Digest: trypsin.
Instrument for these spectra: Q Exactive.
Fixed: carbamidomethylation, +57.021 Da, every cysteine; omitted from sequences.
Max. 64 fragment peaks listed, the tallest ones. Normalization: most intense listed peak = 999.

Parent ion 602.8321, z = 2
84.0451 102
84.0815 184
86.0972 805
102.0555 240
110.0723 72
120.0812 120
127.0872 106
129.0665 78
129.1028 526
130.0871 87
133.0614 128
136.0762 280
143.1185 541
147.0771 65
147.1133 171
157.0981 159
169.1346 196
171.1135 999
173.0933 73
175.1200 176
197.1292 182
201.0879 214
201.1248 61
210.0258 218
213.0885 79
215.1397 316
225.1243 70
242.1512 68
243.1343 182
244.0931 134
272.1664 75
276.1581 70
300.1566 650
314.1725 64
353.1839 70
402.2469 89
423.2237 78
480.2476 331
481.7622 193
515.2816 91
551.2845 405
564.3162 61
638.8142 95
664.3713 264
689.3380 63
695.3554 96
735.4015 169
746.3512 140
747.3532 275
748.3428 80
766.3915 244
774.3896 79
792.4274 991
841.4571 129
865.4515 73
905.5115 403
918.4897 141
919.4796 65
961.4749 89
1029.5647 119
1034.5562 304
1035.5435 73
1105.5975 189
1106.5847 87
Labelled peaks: 84.0451: immonium E-H2O, 84.0815: immonium K-NH3, 86.0972: immonium L/I, 102.0555: immonium E, 120.0812: immonium F, 129.1028: y1-H2O, 130.0871: y1-NH3, 143.1185: a2, 147.1133: y1, 171.1135: b2, 173.0933: internal-AE-CO, 201.0879: internal-AE, 215.1397: internal-EL-CO, 225.1243: internal-EL-H2O, 242.1512: internal-LGA, 243.1343: internal-EL, 276.1581: y2, 300.1566: b3, 314.1725: internal-AEL, 423.2237: y3, 480.2476: y4, 551.2845: y5, 664.3713: y6, 735.4015: y7, 792.4274: y8, 905.5115: y9, 1034.5562: y10, 1105.5975: y11
Plausible peptides:
#1 VAELGAIAGFEK (99%)
PTMs: none; Formula: C55H89N13O17; Precursor error: -0.2 ppm; Intensity explained: 66%
Probably co-isolated: AGDPVAMAAAFGK/2 at m/z 603.30, with 129.0665: b2, 244.0931: b3, 564.3162: y6, 695.3554: y7, 766.3915: y8